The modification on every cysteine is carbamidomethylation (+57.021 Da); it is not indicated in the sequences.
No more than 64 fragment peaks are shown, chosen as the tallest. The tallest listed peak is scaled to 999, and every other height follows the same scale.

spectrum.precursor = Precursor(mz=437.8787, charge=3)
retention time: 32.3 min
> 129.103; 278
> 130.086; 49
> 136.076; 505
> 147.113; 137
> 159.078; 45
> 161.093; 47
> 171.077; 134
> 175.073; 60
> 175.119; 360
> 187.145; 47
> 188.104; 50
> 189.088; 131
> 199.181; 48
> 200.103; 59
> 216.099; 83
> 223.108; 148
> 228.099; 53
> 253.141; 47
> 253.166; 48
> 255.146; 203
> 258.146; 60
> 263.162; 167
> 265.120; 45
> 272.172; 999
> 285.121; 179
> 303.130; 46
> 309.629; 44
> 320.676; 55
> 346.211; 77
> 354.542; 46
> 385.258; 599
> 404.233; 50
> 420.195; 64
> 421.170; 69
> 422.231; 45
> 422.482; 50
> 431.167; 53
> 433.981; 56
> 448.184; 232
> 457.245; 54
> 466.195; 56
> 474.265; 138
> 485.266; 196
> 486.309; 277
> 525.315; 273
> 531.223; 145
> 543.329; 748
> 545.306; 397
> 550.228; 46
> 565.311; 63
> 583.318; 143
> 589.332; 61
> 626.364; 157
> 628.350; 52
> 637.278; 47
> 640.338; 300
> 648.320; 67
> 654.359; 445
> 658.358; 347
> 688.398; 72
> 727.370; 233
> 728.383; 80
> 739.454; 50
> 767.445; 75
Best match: QSSYTSN[+0.9840]GTLPR
Reliability: confident
Other possibilities: none
Elemental formula: C54H86N16O22; Mass error: +3.1 ppm; Source protein: Semaphorin-6D (SEMA6D, Q8NFY4); Protein's organism: Homo sapiens
Peak assignments:
> 129.103; 278 n/a
> 130.086; 49 n/a
> 136.076; 505 immonium Y
> 147.113; 137 n/a
> 159.078; 45 internal GT
> 161.093; 47 internal TS-CO
> 171.077; 134 internal TS-H2O
> 175.073; 60 internal SS
> 175.119; 360 y1
> 187.145; 47 n/a
> 188.104; 50 a2
> 189.088; 131 internal TS
> 199.181; 48 n/a
> 200.103; 59 n/a
> 216.099; 83 b2
> 223.108; 148 n/a
> 228.099; 53 n/a
> 253.141; 47 n/a
> 253.166; 48 n/a
> 255.146; 203 y2-NH3
> 258.146; 60 n/a
> 263.162; 167 y5-H2O++
> 265.120; 45 internal YT
> 272.172; 999 y2
> 285.121; 179 b3-H2O
> 303.130; 46 b3
> 309.629; 44 n/a
> 320.676; 55 y6-H2O++
> 346.211; 77 n/a
> 354.542; 46 n/a
> 385.258; 599 y3
> 404.233; 50 n/a
> 420.195; 64 n/a
> 421.170; 69 n/a
> 422.231; 45 n/a
> 422.482; 50 n/a
> 431.167; 53 n/a
> 433.981; 56 n/a
> 448.184; 232 b4-H2O
> 457.245; 54 n/a
> 466.195; 56 b4
> 474.265; 138 n/a
> 485.266; 196 n/a
> 486.309; 277 y4
> 525.315; 273 y5-H2O
> 531.223; 145 n/a
> 543.329; 748 y5
> 545.306; 397 n/a
> 550.228; 46 n/a
> 565.311; 63 n/a
> 583.318; 143 n/a
> 589.332; 61 n/a
> 626.364; 157 n/a
> 628.350; 52 n/a
> 637.278; 47 n/a
> 640.338; 300 y6-H2O
> 648.320; 67 n/a
> 654.359; 445 n/a
> 658.358; 347 y6
> 688.398; 72 n/a
> 727.370; 233 y7-H2O
> 728.383; 80 n/a
> 739.454; 50 n/a
> 767.445; 75 n/a

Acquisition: Sample origin: Homo sapiens. Protein cleavage by trypsin. Fragmentation technique: HCD.